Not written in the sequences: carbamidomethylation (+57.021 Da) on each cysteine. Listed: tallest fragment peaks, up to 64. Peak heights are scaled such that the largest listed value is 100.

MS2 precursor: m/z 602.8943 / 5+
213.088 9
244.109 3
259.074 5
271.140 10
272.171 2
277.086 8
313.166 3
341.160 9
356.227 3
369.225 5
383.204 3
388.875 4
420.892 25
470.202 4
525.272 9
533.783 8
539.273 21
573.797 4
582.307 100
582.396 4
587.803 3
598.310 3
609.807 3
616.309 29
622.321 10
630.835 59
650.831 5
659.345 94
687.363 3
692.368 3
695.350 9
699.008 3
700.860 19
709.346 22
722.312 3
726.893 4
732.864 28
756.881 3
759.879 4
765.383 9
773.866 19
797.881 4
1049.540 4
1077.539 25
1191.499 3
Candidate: LK[+114.0429]HGHFGWPGWEM[+15.9949]GPPGNWSPRPPR
Chance of being right: 0.99
Also possible: nothing close
Modifications: a diglycine remnant of ubiquitin on K2 and oxidation on M13
Molecular formula: C139H192N42O33S
Monoisotopic mass: 3009.4358 Da
Mass error: -0.2 ppm
Intensity explained: 86%
Cleavages seen: 13 of 24
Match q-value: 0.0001
Order not fixed by the main ion series: L1-K2, H3-H5, F6-W8, G17-R22, P24-R25
Peak assignments: 272.17 y2, 369.23 y3, 533.78 y9++, 582.31 y10++, 630.84 y11++, 420.89 y11+++, 659.35 y12++, 732.86 y13++, 356.23 b2, 687.36 b5, 1077.54 b8, 539.27 b8++, 587.80 b9++, 616.31 b10++, 709.35 b11++, 773.87 b12++, 1049.54 y9-NH3, 525.27 y9-NH3++, 573.80 y10-NH3++, 622.32 y11-NH3++, 650.83 y12-NH3++, 700.86 y13-CH4SO++, 244.11 internal-GW, 259.07 internal-EM[+15.9949]-H2O, 277.09 internal-EM[+15.9949], 341.16 internal-GWP, 470.20 internal-PGWE

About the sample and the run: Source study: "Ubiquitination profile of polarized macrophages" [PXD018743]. Sample: Mus musculus. Sample details: material: macrophages; treatment: lipopolysaccharide; extract: K-ε-GG ubiquitin remnant peptide enrichment. The peptides result from digestion with trypsin. Fragmentation was carried out by HCD, with Q Exactive as the instrument.